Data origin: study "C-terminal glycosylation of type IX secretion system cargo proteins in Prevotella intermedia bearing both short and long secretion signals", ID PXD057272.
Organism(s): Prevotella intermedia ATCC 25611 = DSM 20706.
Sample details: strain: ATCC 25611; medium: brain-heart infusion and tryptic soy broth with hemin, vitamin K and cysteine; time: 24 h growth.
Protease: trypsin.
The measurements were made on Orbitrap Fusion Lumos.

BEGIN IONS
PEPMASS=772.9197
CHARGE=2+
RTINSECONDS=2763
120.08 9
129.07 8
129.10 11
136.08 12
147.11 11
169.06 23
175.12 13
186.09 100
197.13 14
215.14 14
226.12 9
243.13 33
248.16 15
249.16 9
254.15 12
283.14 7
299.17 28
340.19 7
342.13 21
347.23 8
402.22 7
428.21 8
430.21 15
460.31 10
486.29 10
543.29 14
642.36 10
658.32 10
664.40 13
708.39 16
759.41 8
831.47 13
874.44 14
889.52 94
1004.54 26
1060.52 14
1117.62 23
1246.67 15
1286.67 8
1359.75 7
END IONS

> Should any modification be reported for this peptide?
No reportable modification.

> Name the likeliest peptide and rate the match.
GQLELDPQGFIVTK
Confidence: 99%

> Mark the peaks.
[(147.11, "y1"), (248.16, "y2"), (347.23, "y3"), (460.31, "y4"), (664.40, "y6"), (889.52, "y8"), (1004.54, "y9"), (1117.62, "y10"), (1246.67, "y11"), (1359.75, "y12"), (186.09, "b2"), (299.17, "b3"), (428.21, "b4"), (129.10, "y1-H2O"), (169.06, "b2-NH3"), (215.14, "internal LE-CO"), (226.12, "internal PQ"), (243.13, "internal LE"), (283.14, "internal PQG"), (430.21, "internal PQGF"), (543.29, "internal PQGFI"), (642.36, "internal PQGFIV"), (120.08, "Imm-F")]

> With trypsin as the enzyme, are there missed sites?
No.

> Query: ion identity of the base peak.
m/z 186.09 is assigned as b2, that is, the first 2 residues (GQ), charge 1+.

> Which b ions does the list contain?
b2, b3 and b4.